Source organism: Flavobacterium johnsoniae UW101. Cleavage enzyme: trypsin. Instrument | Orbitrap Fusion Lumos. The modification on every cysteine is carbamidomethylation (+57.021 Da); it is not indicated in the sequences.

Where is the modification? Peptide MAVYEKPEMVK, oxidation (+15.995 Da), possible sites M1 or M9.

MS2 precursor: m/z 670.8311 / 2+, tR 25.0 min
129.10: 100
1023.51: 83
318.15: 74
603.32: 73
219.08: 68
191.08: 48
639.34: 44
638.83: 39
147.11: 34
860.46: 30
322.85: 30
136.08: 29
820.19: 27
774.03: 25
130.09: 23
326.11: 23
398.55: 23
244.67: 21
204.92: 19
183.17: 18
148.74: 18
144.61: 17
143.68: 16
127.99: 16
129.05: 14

The modification must be on M1, not on M9, to fit b3 at 318.15, y5 at 603.32 and y8 at 1023.51. The modification is placed on M1, which gives M[+15.9949]AVYEKPEMVK.

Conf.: high, 99%
Interpreted peaks: 129.10 [y1-18], 1023.51 [y8], 318.15 [b3], 603.32 [y5], 219.08 [b2], 191.08 [a2], 639.34 [precursor-64(2+) 13C], 638.83 [precursor-64(2+)], 147.11 [y1], 860.46 [y7], 136.08 [immonium Y], 130.09 [y1-17]